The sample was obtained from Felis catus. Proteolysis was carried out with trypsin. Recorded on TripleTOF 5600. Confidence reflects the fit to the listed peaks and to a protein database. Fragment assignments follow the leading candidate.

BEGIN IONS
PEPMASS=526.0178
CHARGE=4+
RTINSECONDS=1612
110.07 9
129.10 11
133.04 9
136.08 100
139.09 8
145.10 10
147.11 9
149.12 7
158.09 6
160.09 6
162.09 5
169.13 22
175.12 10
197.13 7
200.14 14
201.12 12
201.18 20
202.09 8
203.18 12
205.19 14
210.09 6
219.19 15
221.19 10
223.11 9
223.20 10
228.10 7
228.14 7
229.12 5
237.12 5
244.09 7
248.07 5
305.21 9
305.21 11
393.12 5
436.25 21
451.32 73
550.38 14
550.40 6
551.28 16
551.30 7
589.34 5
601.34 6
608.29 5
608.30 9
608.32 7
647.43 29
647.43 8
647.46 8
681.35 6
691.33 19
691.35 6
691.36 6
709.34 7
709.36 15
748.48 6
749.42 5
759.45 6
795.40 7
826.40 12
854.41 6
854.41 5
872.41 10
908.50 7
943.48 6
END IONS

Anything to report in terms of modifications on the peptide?
Yes, it has an iTRAQ 8-plex tag on the N-terminus, carbamidomethylation on C7 and an iTRAQ 8-plex tag on K13.

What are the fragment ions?
136.08 is Y immonium, 451.32 is y1, 436.25 is b1, 551.28 is b2, 550.38 is y2, 305.21 is whole tag, 872.41 is b5, 133.04 is C(cam) immonium, 608.30 is b3, 647.43 is y3, 709.34 is b4, 854.41 is b5-H2O, 681.35 is a4, 748.48 is y4, 691.35 is b4-H2O

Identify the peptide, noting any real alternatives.
1. (+304.21)-MDGTYAC(+57.02)SYTPVK(+304.21) 99%

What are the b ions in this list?
b1, b2, b3, b4 and b5.

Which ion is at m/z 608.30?
The annotation at m/z 608.30 is b3, which stands for the first 3 residues (MDG), charge 1+.

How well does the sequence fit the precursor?
Computed m/z 526.0193, giving -2.9 ppm error.